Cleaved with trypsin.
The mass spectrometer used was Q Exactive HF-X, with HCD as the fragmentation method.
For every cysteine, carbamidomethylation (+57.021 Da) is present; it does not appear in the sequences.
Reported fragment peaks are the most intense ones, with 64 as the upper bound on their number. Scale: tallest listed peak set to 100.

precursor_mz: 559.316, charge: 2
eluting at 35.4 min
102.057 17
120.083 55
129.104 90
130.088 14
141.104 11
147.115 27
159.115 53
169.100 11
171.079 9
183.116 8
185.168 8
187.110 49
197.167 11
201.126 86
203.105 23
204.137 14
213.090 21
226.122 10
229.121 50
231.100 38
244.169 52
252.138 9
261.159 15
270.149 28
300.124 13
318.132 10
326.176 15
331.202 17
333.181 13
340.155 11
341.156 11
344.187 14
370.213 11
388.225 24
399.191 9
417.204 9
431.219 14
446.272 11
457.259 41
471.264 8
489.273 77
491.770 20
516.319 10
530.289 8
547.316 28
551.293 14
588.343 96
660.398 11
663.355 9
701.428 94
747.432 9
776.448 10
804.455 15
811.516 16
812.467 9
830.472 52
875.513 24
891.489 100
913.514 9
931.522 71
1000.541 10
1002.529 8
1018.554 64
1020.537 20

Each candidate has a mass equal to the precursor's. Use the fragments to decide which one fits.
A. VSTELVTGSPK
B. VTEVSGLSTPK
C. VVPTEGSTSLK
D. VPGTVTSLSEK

It's A: VSTELVTGSPK. Matched ions (b and y): 13 for A, 4 for B, 2 for C and 2 for D.

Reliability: 99%
Identified fragments: y(6) (588.343), y(7) (701.428), y(1)-H2O (129.104), int. VT (201.126), y(5) (489.273), y(9) (931.522), y(10) (1018.554), a(2) (159.115), y(8) (830.472), y(2) (244.169), b(2) (187.110), y(9)-H2O^2 (457.259), int. TE (231.100), b(3)-H2O (270.149), y(1) (147.115), y(4) (388.225), int. TE-CO (203.105), int. TE-H2O (213.090), E immonium (102.057), y(3) (331.202), int. TEL-H2O (326.176), int. TEL (344.187), y(1)-NH3 (130.088), int. STEL (431.219), int. STE-H2O (300.124), y(4)-H2O (370.213), b(2)-H2O (169.100), int. STE (318.132), y(10)-H2O (1000.541), y(8)-H2O (812.467), b(4)-H2O (399.191), b(4) (417.204), y(9)-H2O (913.514), int. VT-H2O (183.116), b(5) (530.289), y(5)-H2O (471.264)